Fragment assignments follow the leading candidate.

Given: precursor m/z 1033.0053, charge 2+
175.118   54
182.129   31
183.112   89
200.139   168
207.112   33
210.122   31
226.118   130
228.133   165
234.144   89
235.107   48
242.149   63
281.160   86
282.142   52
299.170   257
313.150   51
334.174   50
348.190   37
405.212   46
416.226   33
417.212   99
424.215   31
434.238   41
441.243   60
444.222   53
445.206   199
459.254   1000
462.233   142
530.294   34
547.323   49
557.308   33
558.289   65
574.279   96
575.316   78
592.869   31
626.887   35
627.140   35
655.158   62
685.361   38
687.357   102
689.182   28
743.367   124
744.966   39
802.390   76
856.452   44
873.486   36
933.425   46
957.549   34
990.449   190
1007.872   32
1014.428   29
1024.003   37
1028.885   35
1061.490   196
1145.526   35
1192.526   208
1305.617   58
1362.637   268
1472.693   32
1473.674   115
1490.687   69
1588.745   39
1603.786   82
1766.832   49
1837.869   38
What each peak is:
| m/z | ion |
|---|---|
| 234.144 | y(2) +SK |
| 459.254 | y(4) +PQ |
| 574.279 | y(5) +D |
| 687.357 | y(6) +L |
| 802.390 | y(7) +D |
| 933.425 | y(8) +M |
| 990.449 | y(9) +G |
| 1061.490 | y(10) +A |
| 1192.526 | y(11) +M |
| 1305.617 | y(12) +L |
| 1362.637 | y(13) +G |
| 1490.687 | y(14) +Q |
| 1603.786 | y(15) +L |
| 1766.832 | y(16) +Y |
| 1837.869 | y(17) +A |
| 228.133 | b(2) +QV |
| 299.170 | b(3) +A |
| 462.233 | b(4) +Y |
| 575.316 | b(5) +L |
| 873.486 | b(8) +QGL |
| 441.243 | y(4)-18 |
| 1472.693 | y(14)-18 |
| 1473.674 | y(14)-17 |
| 210.122 | b(2)-18 |
| 281.160 | b(3)-18 |
| 282.142 | b(3)-17 |
| 444.222 | b(4)-18 |
| 445.206 | b(4)-17 |
| 557.308 | b(5)-18 |
| 558.289 | b(5)-17 |
| 685.361 | b(6)-18 |
| 743.367 | b(7)-17 |
| 856.452 | b(8)-17 |
| 1588.745 | b(15)-18 |
| 200.139 | a(2) |
| 434.238 | a(4) |
| 547.323 | a(5) |
| 1024.003 | precursor-18^2 |
| 207.112 | AY-28 internal |
| 226.118 | PQ internal |
| 235.107 | AY internal |
| 242.149 | LQ internal |
| 313.150 | PQS internal |
| 334.174 | VAY internal |
| 348.190 | AYL internal |
| 405.212 | YLQ internal |
Proposed peptide: QVAYLQGLMAGMDLDPQSK [very high, 99%]
Calculated mass: 2064.0020 Da; Matched intensity: 87%; Backbone bonds with an ion: 15 of 18; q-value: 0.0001; Observed mass: 2063.996 Da

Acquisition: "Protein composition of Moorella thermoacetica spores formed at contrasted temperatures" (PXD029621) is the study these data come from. The material is from Moorella thermoacetica ATCC 39073. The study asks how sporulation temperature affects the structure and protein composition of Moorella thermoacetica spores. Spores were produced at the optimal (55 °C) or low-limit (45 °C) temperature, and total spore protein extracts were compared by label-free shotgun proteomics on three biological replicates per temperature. Protease for the digest: trypsin. Note that the data were acquired on Exactive Plus with HCD fragmentation.